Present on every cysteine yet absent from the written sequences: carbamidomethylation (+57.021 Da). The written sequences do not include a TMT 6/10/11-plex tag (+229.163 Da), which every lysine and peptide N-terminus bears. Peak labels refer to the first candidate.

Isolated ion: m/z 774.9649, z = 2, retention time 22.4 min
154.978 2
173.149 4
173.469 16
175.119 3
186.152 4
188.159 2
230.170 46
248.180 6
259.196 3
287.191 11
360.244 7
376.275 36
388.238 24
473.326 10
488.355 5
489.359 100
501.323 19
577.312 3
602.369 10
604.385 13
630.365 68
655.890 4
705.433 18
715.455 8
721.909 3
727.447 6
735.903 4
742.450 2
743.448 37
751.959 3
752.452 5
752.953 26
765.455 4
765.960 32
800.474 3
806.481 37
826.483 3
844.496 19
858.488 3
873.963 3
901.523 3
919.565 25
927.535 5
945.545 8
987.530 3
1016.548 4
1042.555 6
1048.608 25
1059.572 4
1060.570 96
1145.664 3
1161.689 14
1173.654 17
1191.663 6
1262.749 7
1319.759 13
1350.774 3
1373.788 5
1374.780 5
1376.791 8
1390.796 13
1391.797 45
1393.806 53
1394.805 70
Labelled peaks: y(1) +K (376.275), y(2) +I (489.359), y(3) +D (604.385), y(4) +T (705.433), y(5) +T (806.481), y(6) +I (919.565), y(7) +E (1048.608), y(8) +I (1161.689), y(9) +T (1262.749), b(1) +G (287.191), b(2) +T (388.238), b(3) +I (501.323), b(4) +E (630.365), b(5) +I (743.448), b(6) +T (844.496), b(7) +T (945.545), b(8) +D (1060.570), b(9) +I (1173.654), b(6)-H2O (826.483), b(7)-H2O (927.535), b(8)-H2O (1042.555), a(1) (259.196), a(2) (360.244), a(3) (473.326), a(4) (602.369), a(5) (715.455), a(9) (1145.664), precursor-H2O(2+) (765.960), intact tag (230.170)
ID: GTIEITTDIK (prob. 0.99)
Chemical formula: C63[13C]8H123N13[15N]2O22; Calculated mass: 1547.9176 Da; Mass error: -1.5 ppm; Intensity explained: 67%; Cleavages seen: 9 of 9; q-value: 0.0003; Source protein: 60S acidic ribosomal protein P0 (CTHT_0067070, G0SGP3); Precursor neutral mass: 1547.915 Da

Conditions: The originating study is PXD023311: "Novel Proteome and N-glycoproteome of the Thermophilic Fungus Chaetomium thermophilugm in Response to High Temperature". The sample derives from Thermochaetoides thermophila. Recorded for this sample: strain: CGMCC 3.17990; material: mycelium; medium: CCM medium; time: 3 days growth; temperature: 30, 50 and 55 °C mixed in one TMT set; fraction: 17. The digesting enzyme was trypsin. Spectra were recorded on Q Exactive Plus using HCD fragmentation.